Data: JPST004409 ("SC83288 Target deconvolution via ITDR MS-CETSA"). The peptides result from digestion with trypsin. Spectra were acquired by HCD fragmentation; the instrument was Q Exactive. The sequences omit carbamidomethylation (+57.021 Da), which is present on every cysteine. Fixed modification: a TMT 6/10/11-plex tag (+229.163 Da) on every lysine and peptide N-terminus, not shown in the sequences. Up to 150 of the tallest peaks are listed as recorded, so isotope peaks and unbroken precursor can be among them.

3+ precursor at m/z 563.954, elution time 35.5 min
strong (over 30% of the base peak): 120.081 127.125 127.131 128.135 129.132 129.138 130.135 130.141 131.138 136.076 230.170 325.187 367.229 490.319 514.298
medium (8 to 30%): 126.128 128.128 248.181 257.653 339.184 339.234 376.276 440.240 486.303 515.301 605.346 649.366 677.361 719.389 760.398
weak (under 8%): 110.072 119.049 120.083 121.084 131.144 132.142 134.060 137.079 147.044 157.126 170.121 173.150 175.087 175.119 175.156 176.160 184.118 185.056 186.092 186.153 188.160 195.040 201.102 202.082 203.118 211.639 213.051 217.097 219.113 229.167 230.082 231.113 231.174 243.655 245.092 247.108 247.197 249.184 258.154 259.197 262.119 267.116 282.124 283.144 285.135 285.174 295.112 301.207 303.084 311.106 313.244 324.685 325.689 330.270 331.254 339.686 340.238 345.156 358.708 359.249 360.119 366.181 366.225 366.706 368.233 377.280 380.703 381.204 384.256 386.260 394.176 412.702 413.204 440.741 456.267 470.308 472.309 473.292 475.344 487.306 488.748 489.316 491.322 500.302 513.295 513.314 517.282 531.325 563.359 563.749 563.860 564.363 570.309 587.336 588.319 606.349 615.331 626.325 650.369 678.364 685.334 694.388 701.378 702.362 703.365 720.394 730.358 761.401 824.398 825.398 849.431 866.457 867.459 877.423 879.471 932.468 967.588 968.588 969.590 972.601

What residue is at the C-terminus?
Lysine, K.

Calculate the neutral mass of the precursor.
1688.840 Da. Working: subtract the proton mass 1.00728 from the m/z, then multiply by 3.

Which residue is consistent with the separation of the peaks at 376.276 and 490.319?
The distance between the peaks is 114.043, which fits the residue mass of asparagine (N), 114.043.

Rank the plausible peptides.
HFYM(+15.99)FNDNK - secure, 99%

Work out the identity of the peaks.
110.07 (immonium H), 120.08 (immonium F), 121.08 (immonium F M+1), 126.13 (reporter), 127.13 (reporter), 127.13 (reporter), 128.13 (reporter), 128.14 (reporter), 129.13 (reporter), 129.14 (reporter), 130.14 (reporter), 130.14 (reporter), 131.14 (reporter), 131.14 (reporter), 132.14 (reporter M+1), 136.08 (immonium Y), 137.08 (immonium Y M+1), 184.12 (b1^2+), 230.17 (intact tag), 231.17 (intact tag M+1), 257.65 (b2^2+), 258.15 (b2^2+ M+1), 262.12 (internal-FN), 267.12 (internal-M(+15.99)F-CO), 295.11 (internal-M(+15.99)F), 311.11 (internal-YM(+15.99)), 339.18 (b3^2+), 339.23 (a1), 339.69 (b3^2+ M+1), 340.24 (a1 M+1), 359.25 (y1-NH3), 367.23 (b1), 368.23 (b1 M+1), 376.28 (y1), 377.28 (y1 M+1), 412.70 (b4^2+), 413.20 (b4^2+ M+1), 472.31 (y2-H2O), 473.29 (y2-NH3), 486.30 (a2), 487.31 (a2 M+1), 490.32 (y2), 491.32 (y2 M+1), 514.30 (b2), 515.30 (b2 M+1), 587.34 (y3-H2O), 588.32 (y3-NH3), 605.35 (y3), 606.35 (y3 M+1), 649.37 (a3), 650.37 (a3 M+1), 677.36 (b3), 678.36 (b3 M+1), 701.38 (y4-H2O), 702.36 (y4-NH3), 703.37 (y4-NH3 M+1), 719.39 (y4), 720.39 (y4 M+1), 760.40 (b4-CH4SO), 761.40 (b4-CH4SO M+1), 824.40 (b4), 825.40 (b4 M+1), 849.43 (y5-NH3), 866.46 (y5), 867.46 (y5 M+1)

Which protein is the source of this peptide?
Leucine aminopeptidase (LAP, Q8IL11), residues 174 to 182.

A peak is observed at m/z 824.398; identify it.
It is b4 at m/z 824.398: the first 4 residues (HFYM), charge 1+.

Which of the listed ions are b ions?
b1, b2, b3 and b4.